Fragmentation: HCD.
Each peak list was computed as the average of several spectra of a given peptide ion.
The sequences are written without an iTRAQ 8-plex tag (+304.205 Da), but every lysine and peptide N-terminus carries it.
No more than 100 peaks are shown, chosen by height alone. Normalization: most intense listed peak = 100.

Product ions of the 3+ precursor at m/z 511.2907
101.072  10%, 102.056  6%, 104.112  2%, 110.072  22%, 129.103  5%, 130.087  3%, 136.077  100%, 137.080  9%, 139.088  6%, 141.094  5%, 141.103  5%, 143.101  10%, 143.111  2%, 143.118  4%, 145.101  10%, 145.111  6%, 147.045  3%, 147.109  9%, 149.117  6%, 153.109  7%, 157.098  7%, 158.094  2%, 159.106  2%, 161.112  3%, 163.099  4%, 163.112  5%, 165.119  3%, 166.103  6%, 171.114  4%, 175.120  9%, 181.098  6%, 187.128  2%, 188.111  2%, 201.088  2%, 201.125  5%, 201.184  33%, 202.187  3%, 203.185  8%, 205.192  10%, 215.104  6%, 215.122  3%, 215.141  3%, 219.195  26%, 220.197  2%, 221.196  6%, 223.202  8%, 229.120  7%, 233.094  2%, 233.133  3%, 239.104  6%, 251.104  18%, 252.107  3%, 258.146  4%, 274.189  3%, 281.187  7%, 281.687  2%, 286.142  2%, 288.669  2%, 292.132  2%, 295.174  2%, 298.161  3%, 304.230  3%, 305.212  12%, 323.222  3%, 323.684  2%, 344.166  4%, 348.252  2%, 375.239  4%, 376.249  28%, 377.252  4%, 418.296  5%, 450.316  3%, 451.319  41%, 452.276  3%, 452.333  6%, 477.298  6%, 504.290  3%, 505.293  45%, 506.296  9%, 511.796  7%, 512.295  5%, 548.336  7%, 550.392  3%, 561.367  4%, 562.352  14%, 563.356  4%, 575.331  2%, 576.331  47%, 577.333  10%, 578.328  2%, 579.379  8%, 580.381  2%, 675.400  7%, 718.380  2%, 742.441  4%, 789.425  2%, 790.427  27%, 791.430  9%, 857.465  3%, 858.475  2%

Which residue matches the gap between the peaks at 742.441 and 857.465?
The step is 115.024; aspartate (D) has residue mass 115.027 and matches it.

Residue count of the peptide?
It has 8 residues.

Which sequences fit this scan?
AEAVDYQK [confident, 99%]

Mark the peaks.
m/z 101.072: immonium Q
m/z 102.056: immonium E
m/z 136.077: immonium Y
m/z 137.080: immonium Y+i
m/z 143.118: AV-28 internal
m/z 171.114: AV internal
m/z 201.088: EA internal
m/z 215.104: VD internal
m/z 286.142: AVD internal
m/z 292.132: YQ internal
m/z 305.212: whole tag
m/z 348.252: a1
m/z 376.249: b1
m/z 377.252: b1+i
m/z 451.319: y1
m/z 477.298: a2
m/z 505.293: b2
m/z 506.296: b2+i
m/z 548.336: a3
m/z 561.367: y2-18
m/z 562.352: y2-17
m/z 563.356: y2-17+i
m/z 576.331: b3
m/z 577.333: b3+i
m/z 578.328: b3+2i
m/z 579.379: y2
m/z 580.381: y2+i
m/z 675.400: b4
m/z 742.441: y3
m/z 790.427: b5
m/z 791.430: b5+i
m/z 857.465: y4
m/z 858.475: y4+i

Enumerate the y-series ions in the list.
y1, y2, y3 and y4.

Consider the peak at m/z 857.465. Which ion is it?
The ion observed at m/z 857.465 is y4. It represents the last 4 residues (DYQK), charge 1+.

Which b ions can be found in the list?
b1, b2, b3, b4 and b5.